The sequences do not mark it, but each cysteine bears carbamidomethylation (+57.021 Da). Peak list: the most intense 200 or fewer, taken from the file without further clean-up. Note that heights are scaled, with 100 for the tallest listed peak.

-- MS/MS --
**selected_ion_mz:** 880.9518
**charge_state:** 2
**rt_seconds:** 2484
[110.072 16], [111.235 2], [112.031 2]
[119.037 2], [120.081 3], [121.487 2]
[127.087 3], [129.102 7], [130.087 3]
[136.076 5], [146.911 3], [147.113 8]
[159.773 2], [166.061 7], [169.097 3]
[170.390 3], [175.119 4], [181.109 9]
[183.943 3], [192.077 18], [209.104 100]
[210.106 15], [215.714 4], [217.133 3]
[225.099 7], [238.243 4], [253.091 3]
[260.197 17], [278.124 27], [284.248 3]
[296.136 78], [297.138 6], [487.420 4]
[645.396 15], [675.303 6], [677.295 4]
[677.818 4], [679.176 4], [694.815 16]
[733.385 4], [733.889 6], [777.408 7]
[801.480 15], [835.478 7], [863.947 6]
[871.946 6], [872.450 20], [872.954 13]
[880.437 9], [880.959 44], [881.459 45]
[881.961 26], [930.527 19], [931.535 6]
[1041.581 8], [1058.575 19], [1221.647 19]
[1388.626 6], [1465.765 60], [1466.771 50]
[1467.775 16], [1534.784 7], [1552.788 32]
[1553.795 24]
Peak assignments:
147.113 y1 +K
260.197 y2 +L
645.396 y6
801.480 y8 +GV
930.527 y9 +E
1058.575 y10 +Q
1221.647 y11 +Y
1465.765 y13 +PF
733.385 y13(2+)
1552.788 y14 +S
209.104 b2 +AH
296.136 b3 +S
1388.626 b13
694.815 b13(2+)
129.102 y1-H2O
130.087 y1-NH3
1534.784 y14-H2O
278.124 b3-H2O
181.109 a2
871.946 precursor-H2O(2+)
225.099 int. HS
110.072 immonium H
120.081 immonium F
136.076 immonium Y
210.106 b2+i
297.138 b3+i
733.889 y13(2+)+i
931.535 y9+i
1466.771 y13+i
1467.775 y13+2i
1553.795 y14+i
Rank 1: AHSPFYQEGVSNALLK
Conf.: 99%
Not ruled out: nothing close
Modifications: none; Formula: C80H121N21O24; Intensity explained: 69%; Backbone bonds with an ion: 10 of 15; Observed mass: 1759.889 Da

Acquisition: Derived from Homo sapiens. Digestion was done with trypsin. How were the ions fragmented? By HCD.